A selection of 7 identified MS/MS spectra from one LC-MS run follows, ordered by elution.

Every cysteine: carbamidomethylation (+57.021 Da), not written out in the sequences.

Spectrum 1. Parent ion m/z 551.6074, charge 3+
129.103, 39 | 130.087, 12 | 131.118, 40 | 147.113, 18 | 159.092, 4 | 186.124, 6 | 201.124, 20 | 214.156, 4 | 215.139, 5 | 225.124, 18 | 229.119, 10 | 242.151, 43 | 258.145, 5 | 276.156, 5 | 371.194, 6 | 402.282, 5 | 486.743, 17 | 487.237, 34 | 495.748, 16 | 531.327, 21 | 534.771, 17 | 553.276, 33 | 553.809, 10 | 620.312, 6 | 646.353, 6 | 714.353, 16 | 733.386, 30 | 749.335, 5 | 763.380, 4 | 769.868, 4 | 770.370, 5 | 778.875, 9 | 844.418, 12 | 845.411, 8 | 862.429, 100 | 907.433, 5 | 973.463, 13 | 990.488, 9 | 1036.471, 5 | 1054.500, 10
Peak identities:
mz,ion
129.10,y1-H2O
487.24,b4-NH3
147.11,y1
130.09,y1-NH3
749.34,y7
1036.47,y9
258.15,y2-H2O
276.16,y2
159.09,immonium W
Putative IDs:
* KHTHITWDESAAEK (confidence 0.90)

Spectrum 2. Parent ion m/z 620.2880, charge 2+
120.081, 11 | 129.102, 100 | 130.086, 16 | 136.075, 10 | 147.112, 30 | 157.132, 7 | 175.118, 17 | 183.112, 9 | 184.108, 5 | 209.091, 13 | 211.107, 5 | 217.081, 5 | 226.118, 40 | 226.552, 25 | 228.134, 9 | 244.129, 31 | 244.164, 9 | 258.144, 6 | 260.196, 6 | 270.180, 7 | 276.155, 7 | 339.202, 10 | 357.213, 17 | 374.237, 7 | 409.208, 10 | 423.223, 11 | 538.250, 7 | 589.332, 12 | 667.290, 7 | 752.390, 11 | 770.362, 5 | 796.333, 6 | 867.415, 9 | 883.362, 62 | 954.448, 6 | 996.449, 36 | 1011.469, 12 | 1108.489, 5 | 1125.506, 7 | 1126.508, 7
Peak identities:
mz,ion
129.10,y1-H2O
883.36,y7
226.12,b2-H2O
996.45,y8
244.13,b2
147.11,y1
357.21,b3
130.09,y1-NH3
120.08,immonium F
423.22,y3
339.20,b3-H2O
538.25,y4
667.29,y5
276.16,y2
796.33,y6
258.14,y2-H2O
217.08,internal-SE
Putative IDs:
* DKISEEDFEK (confidence 0.99)

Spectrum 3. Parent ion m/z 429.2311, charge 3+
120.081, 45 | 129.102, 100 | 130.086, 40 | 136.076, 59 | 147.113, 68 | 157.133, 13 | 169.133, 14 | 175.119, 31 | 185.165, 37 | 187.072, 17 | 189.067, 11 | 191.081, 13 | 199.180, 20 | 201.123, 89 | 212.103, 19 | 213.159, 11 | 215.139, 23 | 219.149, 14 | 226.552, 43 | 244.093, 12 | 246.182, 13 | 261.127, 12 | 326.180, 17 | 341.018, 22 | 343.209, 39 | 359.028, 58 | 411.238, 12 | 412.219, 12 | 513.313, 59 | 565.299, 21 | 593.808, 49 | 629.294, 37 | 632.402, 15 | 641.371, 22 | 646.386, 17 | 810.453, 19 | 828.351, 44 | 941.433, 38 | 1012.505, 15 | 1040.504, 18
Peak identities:
mz,ion
129.10,y1-H2O
147.11,y1
136.08,immonium Y
593.81,y9²⁺
130.09,y1-NH3
1040.50,b8
1012.51,a8
246.18,y2
Putative IDs:
* VSERYYELVK (confidence 0.90)

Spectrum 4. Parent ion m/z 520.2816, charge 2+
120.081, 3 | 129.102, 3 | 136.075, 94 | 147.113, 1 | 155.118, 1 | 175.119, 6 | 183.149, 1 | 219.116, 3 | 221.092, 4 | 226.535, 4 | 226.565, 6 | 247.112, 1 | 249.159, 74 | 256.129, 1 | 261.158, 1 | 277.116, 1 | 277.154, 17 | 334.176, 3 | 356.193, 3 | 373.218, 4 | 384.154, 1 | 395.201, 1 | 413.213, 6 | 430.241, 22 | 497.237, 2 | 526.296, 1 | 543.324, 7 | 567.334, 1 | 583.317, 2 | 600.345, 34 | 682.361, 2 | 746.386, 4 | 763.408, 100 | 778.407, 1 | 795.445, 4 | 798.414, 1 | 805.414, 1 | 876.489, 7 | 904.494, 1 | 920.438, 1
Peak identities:
mz,ion
763.41,y7
136.08,immonium Y
249.16,a2
600.35,y6
430.24,y4
277.15,b2
543.32,y5
876.49,y8
175.12,y1
413.21,y4-NH3
373.22,y3
746.39,b7-H2O
221.09,internal-YG
334.18,internal-IYG
356.19,y3-NH3
583.32,y6-NH3
497.24,b4
526.30,y5-NH3
256.13,internal-GPT
Putative IDs:
* YIYGIGPTR (confidence 0.99)

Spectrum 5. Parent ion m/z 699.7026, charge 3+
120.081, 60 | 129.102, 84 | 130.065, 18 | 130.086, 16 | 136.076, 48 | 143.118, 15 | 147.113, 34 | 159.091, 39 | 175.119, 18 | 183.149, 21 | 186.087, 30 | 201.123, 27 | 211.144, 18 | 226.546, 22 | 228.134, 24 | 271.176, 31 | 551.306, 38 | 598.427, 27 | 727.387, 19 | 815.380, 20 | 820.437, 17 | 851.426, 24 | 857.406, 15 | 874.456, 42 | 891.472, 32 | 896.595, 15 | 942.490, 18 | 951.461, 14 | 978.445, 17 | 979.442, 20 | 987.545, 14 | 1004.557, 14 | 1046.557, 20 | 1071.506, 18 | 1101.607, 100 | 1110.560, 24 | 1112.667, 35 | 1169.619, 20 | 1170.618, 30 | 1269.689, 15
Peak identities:
mz,ion
129.10,y1-H2O
120.08,immonium F
874.46,b7
159.09,immonium W
147.11,y1
1110.56,y10
1046.56,y10-CH4SO
727.39,b6
130.09,y1-NH3
987.55,b8
Putative IDs:
* GRLVDWFIPATM(ox)HPDVVK (confidence 0.90)

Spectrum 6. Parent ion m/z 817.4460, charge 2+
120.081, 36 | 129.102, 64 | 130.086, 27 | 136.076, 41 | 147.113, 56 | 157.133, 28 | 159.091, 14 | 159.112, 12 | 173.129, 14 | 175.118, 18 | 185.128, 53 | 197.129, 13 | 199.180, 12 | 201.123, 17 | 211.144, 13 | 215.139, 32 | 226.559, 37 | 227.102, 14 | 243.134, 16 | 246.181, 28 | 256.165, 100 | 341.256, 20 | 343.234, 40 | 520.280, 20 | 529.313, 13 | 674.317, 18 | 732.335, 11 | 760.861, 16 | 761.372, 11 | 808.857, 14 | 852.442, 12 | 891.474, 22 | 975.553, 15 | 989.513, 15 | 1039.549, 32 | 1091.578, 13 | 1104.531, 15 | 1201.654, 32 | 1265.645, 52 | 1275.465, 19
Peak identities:
mz,ion
256.17,b3
129.10,y1-H2O
147.11,y1
185.13,b2
1265.65,y11
120.08,immonium F
1039.55,y9
157.13,a2
130.09,y1-NH3
520.28,y9²⁺
975.55,y9-CH4SO
Putative IDs:
* IAAIPEPFVTM(ox)TLSK (confidence 0.90)

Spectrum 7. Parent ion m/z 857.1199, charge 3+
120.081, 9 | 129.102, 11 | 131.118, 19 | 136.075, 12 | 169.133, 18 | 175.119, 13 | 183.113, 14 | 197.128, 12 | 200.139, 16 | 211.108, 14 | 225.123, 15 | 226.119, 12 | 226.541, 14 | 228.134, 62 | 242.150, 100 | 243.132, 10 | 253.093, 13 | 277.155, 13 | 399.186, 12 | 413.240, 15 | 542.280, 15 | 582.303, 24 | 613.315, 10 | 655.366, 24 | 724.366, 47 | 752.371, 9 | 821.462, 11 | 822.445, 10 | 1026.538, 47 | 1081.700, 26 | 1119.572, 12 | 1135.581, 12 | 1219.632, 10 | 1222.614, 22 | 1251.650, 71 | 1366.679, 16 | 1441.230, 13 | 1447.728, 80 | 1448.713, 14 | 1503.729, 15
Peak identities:
mz,ion
1251.65,y10
228.13,b2
1026.54,y8
582.30,y4
1366.68,y11
200.14,a2
1503.73,y12
211.11,b2-NH3
175.12,y1
136.08,immonium Y
243.13,y3²⁺
1219.63,y21-H2O²⁺
120.08,immonium F
752.37,y12²⁺
Putative IDs:
* LNLDADVVIIHDPQPAYIPYFR (confidence 0.90)

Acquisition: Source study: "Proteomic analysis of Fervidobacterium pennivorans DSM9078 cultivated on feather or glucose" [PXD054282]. This one is from Fervidobacterium pennivorans DSM 9078. Recorded for this sample: strain: DSM 9078; genome: CP003260. Digested with trypsin. Acquisition instrument: Orbitrap Exploris 480.